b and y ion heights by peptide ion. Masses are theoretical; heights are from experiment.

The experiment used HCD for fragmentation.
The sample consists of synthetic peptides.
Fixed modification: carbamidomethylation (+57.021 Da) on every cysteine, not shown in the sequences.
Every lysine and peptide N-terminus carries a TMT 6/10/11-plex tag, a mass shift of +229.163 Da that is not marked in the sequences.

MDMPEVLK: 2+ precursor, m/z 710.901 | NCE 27
361.211 -> 200 = b1,
376.276 -> 350 = y1,
476.238 -> 999 = b2,
489.360 -> 170 = y2,
588.428 -> 150 = y3,
607.278 -> 440 = b3,
717.471 -> 40 = y4,
814.524 -> 490 = y5,
833.373 -> 100 = b5,
932.442 -> 90 = b6,
945.564 -> 340 = y6,
1045.526 -> 110 = b7,
1060.591 -> 90 = y7

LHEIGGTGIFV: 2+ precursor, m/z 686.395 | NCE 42
118.086 -> 40 = y1,
265.155 -> 340 = y2,
343.254 -> 340 = b1,
390.234 -> 260 = b5^2+,
418.745 -> 290 = b6^2+,
469.269 -> 70 = b7^2+,
480.313 -> 609 = b2,
497.780 -> 200 = b8^2+,
609.356 -> 999 = b3,
722.440 -> 270 = b4,
779.461 -> 130 = b5,
836.483 -> 110 = b6,
937.530 -> 60 = b7,
994.552 -> 230 = b8,
1107.636 -> 20 = b9

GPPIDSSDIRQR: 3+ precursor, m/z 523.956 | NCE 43
175.119 -> 170 = y1,
230.143 -> 30 = y3^2+,
286.685 -> 999 = y4^2+,
287.192 -> 859 = b1,
303.178 -> 100 = y2,
344.198 -> 20 = y5^2+,
384.244 -> 250 = b2,
387.714 -> 10 = y6^2+,
431.230 -> 240 = y7^2+,
459.279 -> 10 = y3,
572.363 -> 40 = y4,
593.812 -> 40 = y10^2+,
634.346 -> 20 = b10^2+,
642.339 -> 30 = y11^2+,
698.375 -> 10 = b11^2+,
709.408 -> 100 = b5,
861.454 -> 10 = y7,
998.499 -> 30 = b8

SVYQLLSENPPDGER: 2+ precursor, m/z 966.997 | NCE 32
175.119 -> 190 = y1,
304.162 -> 10 = y2,
317.202 -> 240 = b1,
361.183 -> 999 = y3,
416.271 -> 280 = b2,
476.210 -> 40 = y4,
573.263 -> 50 = y5,
579.334 -> 200 = b3,
670.315 -> 330 = y6,
707.393 -> 330 = b4,
784.358 -> 190 = y7,
820.477 -> 300 = b5,
913.401 -> 40 = y8,
933.561 -> 250 = b6,
1000.433 -> 180 = y9,
1020.593 -> 90 = b7,
1113.517 -> 140 = y10,
1149.635 -> 120 = b8,
1226.601 -> 100 = y11,
1263.678 -> 220 = b9,
1354.660 -> 60 = y12,
1517.723 -> 100 = y13,
1572.811 -> 80 = b12,
1616.792 -> 40 = y14,
1758.875 -> 20 = b14

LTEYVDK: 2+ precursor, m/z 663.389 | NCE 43
343.254 -> 549 = b1,
376.276 -> 999 = y1,
444.302 -> 240 = b2,
491.303 -> 280 = y2,
573.345 -> 529 = b3,
590.371 -> 160 = y3,
736.408 -> 260 = b4,
753.434 -> 130 = y4,
835.476 -> 70 = b5,
882.477 -> 50 = y5,
950.503 -> 130 = b6,
983.525 -> 90 = y6

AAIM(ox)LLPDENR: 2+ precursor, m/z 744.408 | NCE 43
175.119 -> 480 = y1,
289.162 -> 679 = y2,
301.207 -> 709 = b1,
372.244 -> 999 = b2,
418.204 -> 889 = y3,
485.328 -> 609 = b3,
533.231 -> 40 = y4,
630.284 -> 300 = y5,
632.364 -> 230 = b4,
743.368 -> 110 = y6,
745.448 -> 80 = b5,
856.452 -> 140 = y7,
858.532 -> 30 = b6

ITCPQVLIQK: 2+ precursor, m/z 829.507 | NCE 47
343.254 -> 999 = b1,
376.276 -> 529 = y1,
415.289 -> 10 = y5^2+,
444.302 -> 500 = b2,
504.334 -> 410 = y2,
604.333 -> 549 = b3,
617.418 -> 210 = y3,
701.385 -> 30 = b4,
730.502 -> 110 = y4,
829.444 -> 330 = b5,
928.512 -> 110 = b6,
1041.596 -> 40 = b7,
1054.682 -> 20 = y7